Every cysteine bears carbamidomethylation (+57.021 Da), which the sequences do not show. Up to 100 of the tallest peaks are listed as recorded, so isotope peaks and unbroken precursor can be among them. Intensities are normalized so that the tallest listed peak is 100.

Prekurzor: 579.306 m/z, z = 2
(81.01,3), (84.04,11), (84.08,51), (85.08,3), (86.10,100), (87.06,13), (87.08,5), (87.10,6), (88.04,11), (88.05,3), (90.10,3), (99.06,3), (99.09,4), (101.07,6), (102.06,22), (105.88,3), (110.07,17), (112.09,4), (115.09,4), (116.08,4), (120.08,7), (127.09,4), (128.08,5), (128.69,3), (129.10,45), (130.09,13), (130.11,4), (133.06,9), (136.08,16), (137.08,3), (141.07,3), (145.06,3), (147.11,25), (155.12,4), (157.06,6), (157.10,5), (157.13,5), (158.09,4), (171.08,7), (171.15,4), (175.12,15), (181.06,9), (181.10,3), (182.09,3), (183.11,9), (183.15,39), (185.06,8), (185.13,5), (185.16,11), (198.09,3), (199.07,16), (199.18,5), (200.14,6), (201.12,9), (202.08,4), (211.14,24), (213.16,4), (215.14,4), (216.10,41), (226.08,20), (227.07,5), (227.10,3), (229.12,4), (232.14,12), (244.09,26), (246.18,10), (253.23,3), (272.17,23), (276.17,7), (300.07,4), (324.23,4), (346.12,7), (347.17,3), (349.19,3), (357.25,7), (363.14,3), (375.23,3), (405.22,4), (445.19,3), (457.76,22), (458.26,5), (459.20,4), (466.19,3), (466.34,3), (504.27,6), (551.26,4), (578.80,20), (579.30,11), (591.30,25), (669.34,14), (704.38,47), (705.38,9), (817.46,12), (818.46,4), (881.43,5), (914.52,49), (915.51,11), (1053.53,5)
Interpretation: NEPIISEEVK
Match probability: 99%
Share of listed intensity explained: 63%
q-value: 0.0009
Order not shown by the fragments: N1-E2
Fragment annotation:
- y1, 147.11
- y2, 246.18
- y3, 375.23
- y4, 504.27
- y5, 591.30
- y6, 704.38
- y7, 817.46
- y8, 914.52
- y8^2+, 457.76
- b2, 244.09
- y1-H2O, 129.10
- y1-NH3, 130.09
- b2-H2O, 226.08
- b2-NH3, 227.07
- a1, 87.06
- a2, 216.10
- internal-IS-H2O, 183.11
- internal-PI-CO, 183.15
- internal-IS, 201.12
- internal-PI, 211.14
- internal-EP, 227.10
- internal-EV, 229.12
- internal-PII, 324.23
- internal-SEE, 346.12
- internal-SEEV, 445.19
- imm(E-H2O), 84.04
- imm(K-NH3), 84.08
- imm(L/I), 86.10
- imm(E), 102.06
- imm(K-NH3) isotope, 85.08
- imm(L/I) isotope, 87.10
- y1-H2O isotope, 130.11
- y8^2+ isotope, 458.26
- y6 isotope, 705.38
- y7 isotope, 818.46

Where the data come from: The study's record names Anaerostipes caccae and Pseudoramibacter alactolyticus. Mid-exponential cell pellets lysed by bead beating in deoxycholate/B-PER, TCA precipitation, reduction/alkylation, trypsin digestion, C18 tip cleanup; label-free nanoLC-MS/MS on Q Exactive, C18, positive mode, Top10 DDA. The sample: material: cells; time: mid-exponential phase. The protease here was trypsin. Setup: Q Exactive, HCD.